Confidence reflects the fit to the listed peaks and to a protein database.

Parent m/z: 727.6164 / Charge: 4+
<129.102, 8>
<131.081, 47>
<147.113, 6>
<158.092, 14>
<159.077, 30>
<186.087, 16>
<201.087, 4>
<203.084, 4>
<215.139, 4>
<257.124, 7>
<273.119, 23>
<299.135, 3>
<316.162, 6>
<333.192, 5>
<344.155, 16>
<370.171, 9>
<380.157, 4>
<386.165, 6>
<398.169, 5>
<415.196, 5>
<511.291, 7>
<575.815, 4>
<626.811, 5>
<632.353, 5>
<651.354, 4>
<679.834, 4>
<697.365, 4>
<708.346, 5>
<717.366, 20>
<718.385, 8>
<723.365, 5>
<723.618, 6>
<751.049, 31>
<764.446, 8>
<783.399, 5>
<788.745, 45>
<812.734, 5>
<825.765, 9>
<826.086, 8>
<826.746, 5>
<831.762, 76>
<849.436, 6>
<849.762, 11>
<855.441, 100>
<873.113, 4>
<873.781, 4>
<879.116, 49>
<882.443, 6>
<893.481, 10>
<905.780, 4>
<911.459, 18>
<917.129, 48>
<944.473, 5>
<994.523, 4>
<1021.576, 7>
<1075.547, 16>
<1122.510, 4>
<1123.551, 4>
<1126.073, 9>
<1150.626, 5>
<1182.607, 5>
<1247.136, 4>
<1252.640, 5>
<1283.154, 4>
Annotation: 147.113 -> y1 +K | 651.354 -> y5 | 764.446 -> y6 +L | 893.481 -> y7 +E | 1021.576 -> y8 +K | 511.291 -> y8^2+ | 1150.626 -> y9 +E | 575.815 -> y9^2+ | 632.353 -> y10^2+ +L | 1075.547 -> y18^2+ | 717.366 -> y18^3+ | 1126.073 -> y19^2+ +T | 751.049 -> y19^3+ | 1182.607 -> y20^2+ +I | 788.745 -> y20^3+ | 1247.136 -> y21^2+ +E | 831.762 -> y21^3+ | 855.441 -> y22^3+ +A | 879.116 -> y23^3+ +A | 917.129 -> y24^3+ +N | 159.077 -> b2 +SA | 273.119 -> b3 +N | 344.155 -> b4 +A | 415.196 -> b5 +A | 129.102 -> y1-H2O | 398.169 -> b5-NH3 | 131.081 -> a2 | 316.162 -> a4 | 723.365 -> prec-NH3^4+ | 158.092 -> internal AN-CO | 186.087 -> internal AN | 201.087 -> internal AE | 215.139 -> internal IT | 257.124 -> internal ANA | 386.165 -> internal NAAE | 723.618 -> prec-NH3^4+ 13C
ID: SANAAEITPSRSSNEELEKELNRYAK [near certain, 99%]
Formula: C121H199N37O46
Calculated mass: 2906.4370 Da
Bond coverage: 14 of 25
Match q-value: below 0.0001
Organism: Akkermansia muciniphila
Neutral mass: 2906.436 Da
Residues whose order the peaks leave open: S1-A2, P9-E16, N22-A25

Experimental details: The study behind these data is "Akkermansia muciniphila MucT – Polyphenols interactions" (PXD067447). Sample origin: Akkermansia muciniphila ATCC BAA-835. Conditions of this sample: strain: MucT (ATCC BAA-835); material: cells; medium: basal medium; treatment: vehicle control; time: 21 h. Enzymatic digestion was performed using trypsin. Acquisition details: instrument Orbitrap Exploris 480, fragmentation HCD.